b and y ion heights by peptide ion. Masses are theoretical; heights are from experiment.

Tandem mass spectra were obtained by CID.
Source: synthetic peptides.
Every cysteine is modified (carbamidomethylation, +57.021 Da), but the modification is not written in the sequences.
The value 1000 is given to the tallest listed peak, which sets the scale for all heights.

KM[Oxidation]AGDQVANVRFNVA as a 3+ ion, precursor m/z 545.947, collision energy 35
189.123(22) <y2>
260.115(8) <b5^2>
276.138(10) <b2>
303.166(11) <y3>
324.145(20) <b6^2>
347.175(19) <b3>
353.206(21) <y6^2>
373.679(158) <b7^2>
404.196(6) <b4>
409.197(287) <b8^2>
410.227(141) <y7^2>
445.746(69) <y8^2>
450.235(75) <y4>
466.219(118) <b9^2>
495.280(26) <y9^2>
515.753(201) <b10^2>
519.223(77) <b5>
559.309(9) <y10^2>
593.803(275) <b11^2>
606.336(145) <y5>
616.823(16) <y11^2>
645.333(19) <y12^2>
647.282(92) <b6>
667.338(72) <b12^2>
724.359(1000) <b13^2>
746.350(98) <b7>
754.370(57) <y14^2>
773.893(945) <b14^2>
817.387(70) <b8>
819.447(287) <y7>
890.484(64) <y8>
931.430(14) <b9>
989.553(3) <y9>
1030.499(1) <b10>
1232.638(1) <y11>

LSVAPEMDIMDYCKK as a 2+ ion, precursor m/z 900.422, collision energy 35
275.208(7) <y2>
300.192(28) <b3>
371.229(48) <b4>
435.238(31) <y3>
468.282(3) <b5>
479.230(4) <y7^2>
536.744(2) <y8^2>
597.324(23) <b6>
598.302(223) <y4>
602.264(29) <y9^2>
666.785(26) <y10^2>
713.329(98) <y5>
715.312(1000) <y11^2>
728.365(11) <b7>
750.830(515) <y12^2>
800.364(203) <y13^2>
827.370(14) <b14^2>
843.392(94) <b8>
843.880(94) <y14^2>
844.369(207) <y6>
956.476(25) <b9>
957.453(197) <y7>
1072.480(127) <y8>
1087.516(11) <b10>
1202.543(93) <b11>
1203.521(149) <y9>
1332.563(34) <y10>
1365.606(9) <b12>
1429.616(753) <y11>
1500.653(57) <y12>
1525.637(7) <b13>
1599.722(10) <y13>
1653.732(13) <b14>
1686.754(1) <y14>

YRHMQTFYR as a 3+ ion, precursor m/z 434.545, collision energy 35
160.589(1) <b2^2>
175.119(55) <y1>
229.119(72) <b3^2>
243.129(41) <y3^2>
293.653(46) <y4^2>
294.639(66) <b4^2>
320.172(149) <b2>
338.182(202) <y2>
357.682(57) <y5^2>
358.668(844) <b5^2>
409.192(191) <b6^2>
423.202(836) <y6^2>
457.231(674) <b3>
482.727(89) <b7^2>
485.251(1000) <y3>
491.732(120) <y7^2>
564.258(47) <b8^2>
569.782(53) <y8^2>
586.298(999) <y4>
588.271(300) <b4>
714.357(234) <y5>
716.330(54) <b5>
817.377(10) <b6>
845.397(36) <y6>
964.446(7) <b7>
982.456(1) <y7>